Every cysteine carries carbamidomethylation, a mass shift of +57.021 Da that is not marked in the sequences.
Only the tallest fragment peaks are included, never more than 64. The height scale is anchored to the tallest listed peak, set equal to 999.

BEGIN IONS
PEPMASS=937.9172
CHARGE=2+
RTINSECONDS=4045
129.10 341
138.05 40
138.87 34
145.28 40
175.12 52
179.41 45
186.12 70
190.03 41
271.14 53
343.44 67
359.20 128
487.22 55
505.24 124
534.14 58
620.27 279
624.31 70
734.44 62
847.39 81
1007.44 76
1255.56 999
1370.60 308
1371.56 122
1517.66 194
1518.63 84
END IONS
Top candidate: DGGKFDPEEFEQHPSR
ID confidence: probable, 90%
Modifications: none | Molecular formula: C81H115N23O29 | Calculated monoisotopic mass: 1873.8231 Da | Precursor mass error: -1.7 ppm | Matched intensity: 65% | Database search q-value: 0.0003 | Organism: Mytilus edulis | Residues the ladder does not order: D1-K4, P7-H13, P14-S15
Ion assignments:
- y1, 175.12
- internal GK, 186.12
- y3, 359.20
- b5-H2O, 487.22
- b5, 505.24
- b6, 620.27
- y10, 1255.56
- y11, 1370.60
- y12, 1517.66

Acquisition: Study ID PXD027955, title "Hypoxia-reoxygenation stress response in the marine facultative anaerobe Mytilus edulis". The biological material was derived from Mytilus edulis. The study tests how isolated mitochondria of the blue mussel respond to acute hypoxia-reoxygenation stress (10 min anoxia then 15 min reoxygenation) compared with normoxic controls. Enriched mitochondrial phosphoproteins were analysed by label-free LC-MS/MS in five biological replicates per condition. The sample: material: digestive gland mitochondria; extract: phosphoprotein enrichment; treatment: normoxic control. Protease for the digest: trypsin. Spectra from Q Exactive.